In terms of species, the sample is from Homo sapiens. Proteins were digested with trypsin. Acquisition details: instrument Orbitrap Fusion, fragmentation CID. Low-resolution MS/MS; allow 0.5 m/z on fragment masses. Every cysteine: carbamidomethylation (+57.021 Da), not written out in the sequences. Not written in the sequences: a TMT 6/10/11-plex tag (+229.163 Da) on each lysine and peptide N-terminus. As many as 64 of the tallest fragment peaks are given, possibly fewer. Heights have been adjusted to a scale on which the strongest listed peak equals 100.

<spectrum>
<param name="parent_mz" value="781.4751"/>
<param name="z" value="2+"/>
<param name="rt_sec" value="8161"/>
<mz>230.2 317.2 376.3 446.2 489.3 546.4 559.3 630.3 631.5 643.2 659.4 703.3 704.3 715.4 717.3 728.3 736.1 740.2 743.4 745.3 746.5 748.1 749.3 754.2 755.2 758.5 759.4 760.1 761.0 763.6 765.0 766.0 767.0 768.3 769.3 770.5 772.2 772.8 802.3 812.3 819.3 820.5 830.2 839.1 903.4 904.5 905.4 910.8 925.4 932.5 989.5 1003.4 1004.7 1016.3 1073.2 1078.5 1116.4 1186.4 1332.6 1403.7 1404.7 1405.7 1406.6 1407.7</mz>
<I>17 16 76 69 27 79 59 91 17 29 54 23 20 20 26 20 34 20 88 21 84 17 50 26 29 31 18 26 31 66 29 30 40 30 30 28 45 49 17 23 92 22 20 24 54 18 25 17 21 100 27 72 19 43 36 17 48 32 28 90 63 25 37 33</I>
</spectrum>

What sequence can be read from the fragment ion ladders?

Precursor (2+) at m/z 781.4751: neutral mass 1560.936 Da.

y series (read from the C-terminus; start 19.018, water plus a proton):
y1 376.3: +357.3 = K(+229.16)
y2 489.3: +113.0 = L/I
y3 546.4: +57.1 = G
y4 659.4: +113.0 = L/I
y5 819.3: +159.9 = C(+57.02)
y6 932.5: +113.2 = L/I
y7 1003.4: +70.9 = A
y8 1116.4: +113.0 = L/I
Mass difference, last y ion to MH+: 445.5 = a gap that may be D + T, or E + S, after taking off the terminal +229.16 (this step gives no order)

b series read N-terminus first; origin at a proton (1.007):
b1 317.2: +316.2 = S with the terminal +229.16
b2 446.2: +129.0 = E
b3 559.3: +113.1 = L/I
b4 630.3: +71.0 = A
b5 743.4: +113.1 = L/I
b6 903.4: +160.0 = C(+57.02)

The matched sequence, SELALCLGLK, has a theoretical mass of 1560.931 Da. The masses do not tell L from I, so that choice is not read from the ladders.

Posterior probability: 0.99
Fragment annotation: y1 +K = 376.3; y2 +L = 489.3; y3 +G = 546.4; y4 +L = 659.4; y5 +C = 819.3; y6 +L = 932.5; y7 +A = 1003.4; y8 +L = 1116.4; b1 +S = 317.2; b2 +E = 446.2; b3 +L = 559.3; b4 +A = 630.3; b5 +L = 743.4; b6 +C = 903.4; y5-NH3 = 802.3; prec-H2O++ = 772.8; b4 isotope = 631.5; y5 isotope = 820.5; b6 isotope = 904.5